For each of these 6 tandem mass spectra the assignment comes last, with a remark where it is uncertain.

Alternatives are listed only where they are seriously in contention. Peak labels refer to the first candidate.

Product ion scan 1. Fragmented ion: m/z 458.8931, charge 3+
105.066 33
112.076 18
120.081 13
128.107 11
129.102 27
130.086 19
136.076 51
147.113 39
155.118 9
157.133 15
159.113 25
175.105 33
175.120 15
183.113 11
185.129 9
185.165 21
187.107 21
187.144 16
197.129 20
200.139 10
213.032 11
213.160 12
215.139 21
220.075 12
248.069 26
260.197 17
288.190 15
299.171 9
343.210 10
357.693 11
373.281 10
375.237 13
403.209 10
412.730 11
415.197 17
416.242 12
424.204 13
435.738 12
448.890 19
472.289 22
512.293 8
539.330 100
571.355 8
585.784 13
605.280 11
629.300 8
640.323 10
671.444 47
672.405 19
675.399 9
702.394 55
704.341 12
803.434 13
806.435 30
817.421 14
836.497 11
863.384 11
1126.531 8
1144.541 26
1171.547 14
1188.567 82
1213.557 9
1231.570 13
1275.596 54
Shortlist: none found

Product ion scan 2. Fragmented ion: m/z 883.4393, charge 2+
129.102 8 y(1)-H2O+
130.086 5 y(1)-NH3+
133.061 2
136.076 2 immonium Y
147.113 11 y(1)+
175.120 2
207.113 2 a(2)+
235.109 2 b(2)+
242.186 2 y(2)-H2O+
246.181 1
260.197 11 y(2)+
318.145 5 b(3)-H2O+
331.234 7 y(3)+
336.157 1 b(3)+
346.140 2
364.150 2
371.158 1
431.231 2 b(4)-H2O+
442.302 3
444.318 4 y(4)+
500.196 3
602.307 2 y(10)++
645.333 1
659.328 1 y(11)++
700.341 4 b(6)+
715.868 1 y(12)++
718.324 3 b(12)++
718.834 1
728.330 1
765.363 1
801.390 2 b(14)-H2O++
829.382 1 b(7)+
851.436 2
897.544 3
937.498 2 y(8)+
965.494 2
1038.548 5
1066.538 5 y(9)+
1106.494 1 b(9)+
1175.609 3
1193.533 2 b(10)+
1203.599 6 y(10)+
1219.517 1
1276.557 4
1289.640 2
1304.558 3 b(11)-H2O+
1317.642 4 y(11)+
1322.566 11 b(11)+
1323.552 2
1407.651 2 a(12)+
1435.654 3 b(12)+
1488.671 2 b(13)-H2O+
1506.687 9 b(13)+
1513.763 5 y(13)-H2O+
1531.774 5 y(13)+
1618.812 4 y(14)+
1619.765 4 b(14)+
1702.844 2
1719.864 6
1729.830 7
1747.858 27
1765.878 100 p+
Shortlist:
#1 FSTLNHT(+27.99)NYSELALK [50%]
#2 FSTLNHTNYS(+27.99)ELALK [30%]
#3 another sequence or form [20%]

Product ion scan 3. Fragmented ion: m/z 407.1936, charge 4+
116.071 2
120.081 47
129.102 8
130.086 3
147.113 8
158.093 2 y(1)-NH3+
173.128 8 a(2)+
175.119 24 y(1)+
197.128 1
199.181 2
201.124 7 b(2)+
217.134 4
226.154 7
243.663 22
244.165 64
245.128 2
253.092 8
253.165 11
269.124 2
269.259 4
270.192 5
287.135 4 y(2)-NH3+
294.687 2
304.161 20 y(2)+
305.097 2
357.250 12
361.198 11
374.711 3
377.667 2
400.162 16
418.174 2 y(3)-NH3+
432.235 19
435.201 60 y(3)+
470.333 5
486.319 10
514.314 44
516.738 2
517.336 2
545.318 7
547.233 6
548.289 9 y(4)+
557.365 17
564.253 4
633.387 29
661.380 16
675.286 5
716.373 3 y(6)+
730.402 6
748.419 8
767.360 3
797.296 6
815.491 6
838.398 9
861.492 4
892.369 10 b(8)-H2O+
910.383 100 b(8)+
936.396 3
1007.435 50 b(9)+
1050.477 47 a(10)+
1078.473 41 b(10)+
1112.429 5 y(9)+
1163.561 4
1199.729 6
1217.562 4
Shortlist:
#1 LSSLLNEDPAIMER with a calcium ion in place of two protons (+37.947 Da) (unlocalised) [90%]

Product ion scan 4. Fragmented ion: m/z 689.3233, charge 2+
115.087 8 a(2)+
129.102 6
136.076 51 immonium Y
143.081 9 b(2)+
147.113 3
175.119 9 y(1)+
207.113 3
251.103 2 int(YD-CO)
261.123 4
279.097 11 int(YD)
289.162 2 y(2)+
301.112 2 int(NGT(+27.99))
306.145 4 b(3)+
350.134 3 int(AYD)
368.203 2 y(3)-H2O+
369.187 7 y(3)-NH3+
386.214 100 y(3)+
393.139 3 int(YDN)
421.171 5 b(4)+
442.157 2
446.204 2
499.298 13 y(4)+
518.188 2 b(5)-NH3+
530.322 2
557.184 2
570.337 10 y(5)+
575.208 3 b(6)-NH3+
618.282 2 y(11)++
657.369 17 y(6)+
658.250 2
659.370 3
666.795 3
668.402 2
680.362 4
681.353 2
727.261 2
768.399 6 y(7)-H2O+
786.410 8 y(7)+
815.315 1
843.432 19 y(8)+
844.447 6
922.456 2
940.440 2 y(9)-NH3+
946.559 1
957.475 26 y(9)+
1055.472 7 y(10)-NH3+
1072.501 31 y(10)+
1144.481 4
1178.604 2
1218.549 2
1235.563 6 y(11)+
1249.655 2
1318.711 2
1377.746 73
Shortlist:
#1 AAYDNGT(+27.99)SAIPNR [90%]
PTMs: formylation on T7 | Elemental formula: C57H88N18O22 | Monoisotopic mass: 1376.6321 Da | Mass error: -0.0 ppm

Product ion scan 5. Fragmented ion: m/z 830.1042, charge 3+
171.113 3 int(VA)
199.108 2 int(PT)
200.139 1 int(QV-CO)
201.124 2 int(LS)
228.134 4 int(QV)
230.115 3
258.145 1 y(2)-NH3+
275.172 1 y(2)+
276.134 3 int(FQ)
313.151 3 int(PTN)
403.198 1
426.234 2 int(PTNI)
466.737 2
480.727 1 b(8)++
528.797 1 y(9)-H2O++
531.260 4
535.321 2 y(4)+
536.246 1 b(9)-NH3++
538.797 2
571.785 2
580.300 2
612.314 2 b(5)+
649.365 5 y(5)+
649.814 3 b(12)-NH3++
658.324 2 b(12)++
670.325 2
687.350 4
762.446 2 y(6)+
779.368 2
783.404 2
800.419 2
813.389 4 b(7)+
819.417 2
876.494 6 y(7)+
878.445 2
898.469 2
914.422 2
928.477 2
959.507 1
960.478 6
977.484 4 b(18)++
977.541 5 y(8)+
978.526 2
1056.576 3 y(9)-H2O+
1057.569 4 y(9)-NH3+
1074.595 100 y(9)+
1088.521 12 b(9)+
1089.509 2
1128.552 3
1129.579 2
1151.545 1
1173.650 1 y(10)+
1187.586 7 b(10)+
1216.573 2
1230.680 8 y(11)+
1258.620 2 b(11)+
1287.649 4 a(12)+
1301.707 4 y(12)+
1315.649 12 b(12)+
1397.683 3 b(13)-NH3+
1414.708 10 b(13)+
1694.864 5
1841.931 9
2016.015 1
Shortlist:
#1 LKD(-18.01)C(+57.02)LSNFQVAGVPTNINFLQK [85%]
#2 another sequence or form [15%]
PTMs: dehydration on D3 and carbamidomethylation on C4 | Elemental formula: C112H178N30O32S | Monoisotopic mass: 2487.2944 Da | Mass error: -1.5 ppm

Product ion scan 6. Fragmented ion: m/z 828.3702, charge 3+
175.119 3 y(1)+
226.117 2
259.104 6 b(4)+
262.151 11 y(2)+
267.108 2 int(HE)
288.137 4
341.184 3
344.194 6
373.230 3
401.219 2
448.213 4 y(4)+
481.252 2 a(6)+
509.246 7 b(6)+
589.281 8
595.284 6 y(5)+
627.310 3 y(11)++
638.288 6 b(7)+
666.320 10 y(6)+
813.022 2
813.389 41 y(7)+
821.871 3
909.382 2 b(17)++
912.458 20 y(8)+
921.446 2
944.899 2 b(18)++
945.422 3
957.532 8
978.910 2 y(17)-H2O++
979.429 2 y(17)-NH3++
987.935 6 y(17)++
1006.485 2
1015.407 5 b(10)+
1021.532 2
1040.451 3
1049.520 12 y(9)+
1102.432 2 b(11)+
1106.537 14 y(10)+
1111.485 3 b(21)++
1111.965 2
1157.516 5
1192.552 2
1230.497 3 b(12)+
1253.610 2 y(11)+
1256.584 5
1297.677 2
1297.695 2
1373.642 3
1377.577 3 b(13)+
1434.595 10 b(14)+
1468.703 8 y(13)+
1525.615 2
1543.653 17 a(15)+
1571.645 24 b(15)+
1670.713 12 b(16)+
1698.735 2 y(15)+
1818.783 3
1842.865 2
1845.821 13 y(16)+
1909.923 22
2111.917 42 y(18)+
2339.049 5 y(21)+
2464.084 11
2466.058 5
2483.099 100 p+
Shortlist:
#1 SGGGIHEFS(+27.99)DSQFGHVFAFGESR [85%]
#2 another sequence or form [15%]
PTMs: formylation on S9 | Elemental formula: C110H151N31O36 | Monoisotopic mass: 2482.0938 Da | Mass error: -2.0 ppm

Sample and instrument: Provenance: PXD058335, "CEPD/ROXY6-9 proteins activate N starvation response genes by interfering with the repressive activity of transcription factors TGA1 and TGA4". Sample organism: Arabidopsis thaliana. Proteins were cut into peptides with trypsin. The experiment used Q Exactive HF as its mass spectrometer. These are deconvoluted peaks, so an ion of higher charge, the precursor included, can appear at its 1+ m/z.